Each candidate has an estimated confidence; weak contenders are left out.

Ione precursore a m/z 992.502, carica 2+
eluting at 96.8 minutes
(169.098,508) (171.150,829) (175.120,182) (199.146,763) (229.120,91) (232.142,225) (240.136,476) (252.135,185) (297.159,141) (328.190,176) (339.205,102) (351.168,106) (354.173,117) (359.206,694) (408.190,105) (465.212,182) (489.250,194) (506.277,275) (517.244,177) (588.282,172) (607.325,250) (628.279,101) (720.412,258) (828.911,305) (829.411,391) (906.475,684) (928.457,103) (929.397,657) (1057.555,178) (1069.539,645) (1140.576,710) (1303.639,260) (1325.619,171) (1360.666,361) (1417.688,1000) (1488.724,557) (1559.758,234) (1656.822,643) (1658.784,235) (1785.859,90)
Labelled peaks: 175.120 (y1+) | 359.206 (y3+) | 506.277 (y4+) | 607.325 (y5+) | 720.412 (y6+) | 906.475 (y8+) | 1069.539 (y9+) | 1140.576 (y10+) | 1303.639 (y11+) | 1360.666 (y12+) | 1417.688 (y13+) | 1488.724 (y14+) | 1559.758 (y15+) | 1656.822 (y16+) | 828.911 (y16++) | 1785.859 (y17+) | 199.146 (b2+) | 328.190 (b3+) | 489.250 (y4-NH3+) | 171.150 (a2+) | 169.098 (internal PA) | 229.120 (internal VE) | 240.136 (internal PAA) | 297.159 (internal PAAG) | 517.244 (internal PAAGGY) | 829.411 (y16++ 13C)
Candidate: VVEPAAGGYAYGELTFPSR (confidence 99%)
Modified residues: none; Intensity explained: 80%; Bonds covered: 15 of 18; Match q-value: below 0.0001; Order not fixed by the main ion series: G12-E13, P17-S18

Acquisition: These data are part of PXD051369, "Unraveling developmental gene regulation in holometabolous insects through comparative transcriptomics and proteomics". The sample under study is from Bombyx mori. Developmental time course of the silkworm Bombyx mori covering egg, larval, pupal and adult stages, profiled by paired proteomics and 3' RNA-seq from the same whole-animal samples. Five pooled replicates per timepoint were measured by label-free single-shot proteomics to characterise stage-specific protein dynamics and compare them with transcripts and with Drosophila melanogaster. Experimental condition: material: whole animal; time: egg, freshly laid (white); stage: egg. Protease used: trypsin. Fragment spectra were generated by HCD and measured on Orbitrap Exploris 480.